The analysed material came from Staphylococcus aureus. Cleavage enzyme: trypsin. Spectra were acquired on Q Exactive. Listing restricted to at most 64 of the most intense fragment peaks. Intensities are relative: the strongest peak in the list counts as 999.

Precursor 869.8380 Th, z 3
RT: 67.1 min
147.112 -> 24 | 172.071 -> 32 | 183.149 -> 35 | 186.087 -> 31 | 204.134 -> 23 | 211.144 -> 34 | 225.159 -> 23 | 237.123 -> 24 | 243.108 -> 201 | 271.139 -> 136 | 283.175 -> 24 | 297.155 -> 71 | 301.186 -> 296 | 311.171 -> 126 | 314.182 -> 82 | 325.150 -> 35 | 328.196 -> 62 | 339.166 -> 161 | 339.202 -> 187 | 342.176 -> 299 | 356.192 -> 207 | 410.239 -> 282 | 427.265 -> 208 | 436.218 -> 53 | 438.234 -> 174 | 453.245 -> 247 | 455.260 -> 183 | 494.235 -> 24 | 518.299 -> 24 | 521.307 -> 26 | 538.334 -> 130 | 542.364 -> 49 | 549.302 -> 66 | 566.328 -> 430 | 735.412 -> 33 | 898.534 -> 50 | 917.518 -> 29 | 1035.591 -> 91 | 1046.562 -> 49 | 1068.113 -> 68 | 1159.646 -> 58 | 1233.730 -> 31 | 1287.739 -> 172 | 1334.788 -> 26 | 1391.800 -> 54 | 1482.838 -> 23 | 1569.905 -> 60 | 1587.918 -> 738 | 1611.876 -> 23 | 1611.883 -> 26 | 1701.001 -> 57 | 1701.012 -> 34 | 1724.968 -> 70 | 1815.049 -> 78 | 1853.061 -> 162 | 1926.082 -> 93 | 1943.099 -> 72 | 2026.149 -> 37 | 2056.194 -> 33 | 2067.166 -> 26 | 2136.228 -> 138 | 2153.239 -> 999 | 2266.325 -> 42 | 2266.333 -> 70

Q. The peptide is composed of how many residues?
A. The peptide has 25 residues.

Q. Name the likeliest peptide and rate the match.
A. VGNALPLQNIPVGTVVHNIELKPGK
Estimated confidence: 99%
Not ruled out: none

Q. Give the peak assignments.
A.
ion	m/z
y1+	147.112
y2+	204.134
y3+	301.186
y5+	542.364
y8+	898.534
y9+	1035.591
y9++	518.299
y11+	1233.730
y12+	1334.788
y13+	1391.800
y15+	1587.918
y16+	1701.001
y17+	1815.049
y18+	1943.099
y19+	2056.194
y20+	2153.239
y21+	2266.325
b3+	271.139
b4+	342.176
b5+	455.260
y3-H2O+	283.175
y15-H2O+	1569.905
y18-NH3+	1926.082
y20-NH3+	2136.228
y20-H2O++	1068.113
b4-NH3+	325.150
b5-NH3+	438.234
a4+	314.182
a5+	427.265
GN internal	172.071
LP-CO internal	183.149
NA internal	186.087
LP internal	211.144
QN internal	243.108
PLQ internal	339.202
LQN internal	356.192
PLQN internal	453.245
HNIE internal	494.235
PLQNI internal	566.328

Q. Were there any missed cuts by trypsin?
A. The peptide contains none.